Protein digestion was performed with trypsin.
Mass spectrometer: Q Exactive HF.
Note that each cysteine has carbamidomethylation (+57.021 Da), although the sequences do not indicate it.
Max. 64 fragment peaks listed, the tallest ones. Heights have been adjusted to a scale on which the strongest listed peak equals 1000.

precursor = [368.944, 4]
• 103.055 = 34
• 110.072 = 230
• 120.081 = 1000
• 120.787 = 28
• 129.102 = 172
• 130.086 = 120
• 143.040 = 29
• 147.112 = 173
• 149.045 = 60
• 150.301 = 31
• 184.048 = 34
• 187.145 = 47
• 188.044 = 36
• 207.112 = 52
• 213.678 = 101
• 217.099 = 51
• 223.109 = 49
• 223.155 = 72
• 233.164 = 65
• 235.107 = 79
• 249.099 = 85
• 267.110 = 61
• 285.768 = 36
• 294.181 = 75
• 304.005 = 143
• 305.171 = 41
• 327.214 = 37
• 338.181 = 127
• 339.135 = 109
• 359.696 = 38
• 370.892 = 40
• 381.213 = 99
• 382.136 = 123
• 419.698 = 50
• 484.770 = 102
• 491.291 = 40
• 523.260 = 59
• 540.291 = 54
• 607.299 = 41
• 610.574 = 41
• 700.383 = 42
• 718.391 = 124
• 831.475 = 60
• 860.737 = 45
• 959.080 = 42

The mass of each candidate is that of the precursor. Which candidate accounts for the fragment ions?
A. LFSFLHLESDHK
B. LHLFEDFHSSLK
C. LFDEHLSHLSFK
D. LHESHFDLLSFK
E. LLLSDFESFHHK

The answer is C.

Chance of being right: 99%
Peak identities:
* 147.112 = y1
* 294.181 = y2
* 381.213 = y3
* 718.391 = y6
* 359.696 = y6²⁺
* 831.475 = y7
* 484.770 = y8²⁺
* 129.102 = y1-H2O
* 130.086 = y1-NH3
* 700.383 = y6-H2O
* 540.291 = y9-H2O²⁺
* 233.164 = a2
* 207.112 = internal SF-CO
* 217.099 = internal SF-H2O
* 235.107 = internal SF
* 249.099 = internal EH-H2O
* 267.110 = internal EH
* 338.181 = internal HLS
* 382.136 = internal DEH
* 110.072 = immonium H
* 120.081 = immonium F